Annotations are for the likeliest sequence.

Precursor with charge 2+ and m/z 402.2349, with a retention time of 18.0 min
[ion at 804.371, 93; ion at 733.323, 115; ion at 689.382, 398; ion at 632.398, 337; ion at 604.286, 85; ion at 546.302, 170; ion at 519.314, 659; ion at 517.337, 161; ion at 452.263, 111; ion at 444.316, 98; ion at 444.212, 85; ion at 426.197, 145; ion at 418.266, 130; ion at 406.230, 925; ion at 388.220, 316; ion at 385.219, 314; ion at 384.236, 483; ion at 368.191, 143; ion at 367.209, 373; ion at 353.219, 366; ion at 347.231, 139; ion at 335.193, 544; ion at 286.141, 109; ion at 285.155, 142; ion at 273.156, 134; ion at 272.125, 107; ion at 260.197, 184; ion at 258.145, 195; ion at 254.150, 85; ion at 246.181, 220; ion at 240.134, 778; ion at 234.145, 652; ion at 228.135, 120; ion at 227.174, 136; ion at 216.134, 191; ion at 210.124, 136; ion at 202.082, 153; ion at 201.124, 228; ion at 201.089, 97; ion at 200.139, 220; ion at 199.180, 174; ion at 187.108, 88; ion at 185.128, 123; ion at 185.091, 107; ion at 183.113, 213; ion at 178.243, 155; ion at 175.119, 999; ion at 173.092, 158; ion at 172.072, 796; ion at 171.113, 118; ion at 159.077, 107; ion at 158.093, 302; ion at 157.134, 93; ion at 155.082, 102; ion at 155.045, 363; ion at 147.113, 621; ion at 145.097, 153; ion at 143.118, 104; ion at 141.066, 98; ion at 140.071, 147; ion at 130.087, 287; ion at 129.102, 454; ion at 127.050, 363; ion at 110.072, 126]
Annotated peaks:
- 147.113: y1 +K
- 234.145: y2 +S
- 335.193: y3 +T
- 406.230: y4 +A
- 519.314: y5 +L
- 632.398: y6 +L
- 172.072: b2 +GN
- 285.155: b3 +L
- 129.102: y1-18
- 130.087: y1-17
- 216.134: y2-18
- 388.220: y4-18
- 155.045: b2-17
Candidate: GNLLATSK
Reliability: secure
Calculated monoisotopic mass: 802.4549 Da
Mass error: +0.5 ppm
Intensity explained: 39%
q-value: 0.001
Precursor neutral mass: 802.455 Da
Order taken from the database: G1-N2
Looks chimeric with: LGDVATVK [z=2] - b2 171.113, y2 246.181, b3 286.141, y3 347.231, y4 418.266, y5 517.337, y7 689.382

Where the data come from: In terms of species, the sample is from Moorella thermoacetica ATCC 39073. Sample details: strain: ATCC 39073. Proteolytic enzyme: trypsin. Run on Orbitrap Fusion Lumos, fragmented with HCD.